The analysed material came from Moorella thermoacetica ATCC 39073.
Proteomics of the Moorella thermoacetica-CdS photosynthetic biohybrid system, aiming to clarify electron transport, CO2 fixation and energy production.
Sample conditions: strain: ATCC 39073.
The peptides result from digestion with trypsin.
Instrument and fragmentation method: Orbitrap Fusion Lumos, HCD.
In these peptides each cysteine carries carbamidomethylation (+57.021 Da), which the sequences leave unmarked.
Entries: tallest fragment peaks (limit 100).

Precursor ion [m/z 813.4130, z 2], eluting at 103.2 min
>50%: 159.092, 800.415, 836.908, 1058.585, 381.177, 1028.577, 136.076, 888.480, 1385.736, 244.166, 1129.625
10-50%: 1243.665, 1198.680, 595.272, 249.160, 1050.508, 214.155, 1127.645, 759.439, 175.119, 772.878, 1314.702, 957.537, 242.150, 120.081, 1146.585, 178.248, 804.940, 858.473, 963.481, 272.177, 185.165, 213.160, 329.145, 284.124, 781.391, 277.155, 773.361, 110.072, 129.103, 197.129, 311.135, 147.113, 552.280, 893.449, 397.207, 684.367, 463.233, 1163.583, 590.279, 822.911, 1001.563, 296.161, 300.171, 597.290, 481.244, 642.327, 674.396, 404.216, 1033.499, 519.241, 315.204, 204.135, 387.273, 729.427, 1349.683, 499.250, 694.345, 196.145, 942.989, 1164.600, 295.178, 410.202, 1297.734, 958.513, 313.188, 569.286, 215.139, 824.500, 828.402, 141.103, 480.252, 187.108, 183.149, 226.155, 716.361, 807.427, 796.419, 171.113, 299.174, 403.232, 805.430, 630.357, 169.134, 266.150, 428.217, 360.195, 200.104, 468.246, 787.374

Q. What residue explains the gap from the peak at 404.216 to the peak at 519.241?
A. Peak-to-peak difference 115.025; matches aspartate (D), residue mass 115.027.

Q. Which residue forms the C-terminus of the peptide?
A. Lysine, K.

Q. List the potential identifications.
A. YLWLSYPLADAEGK
ID confidence: 0.99

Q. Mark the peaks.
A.
y1 +K	147.11
y2 +G	204.14
y4 +AE	404.22
y5 +D	519.24
y6 +A	590.28
y8 +PL	800.42
y9 +Y	963.48
y10 +S	1050.51
y11 +L	1163.58
y12 +W	1349.68
b2 +YL	277.16
b3 +W	463.23
y1-H2O	129.10
y2-NH3	187.11
y10-NH3	1033.50
a2	249.16
internal PLAD	397.21
internal PLADA	468.25
internal PLADAE	597.29
imm(Y)	136.08
imm(W)	159.09
Apparently also in the isolation window: QIAANAGLEGSVIVER [z=2] - y1 175.12, b2 242.15, b3 313.19, y3 403.23, y7 759.44, y8 888.48, y9 1001.56, y10 1058.59, y11 1129.63, y12 1243.67, y13 1314.70, y14 1385.74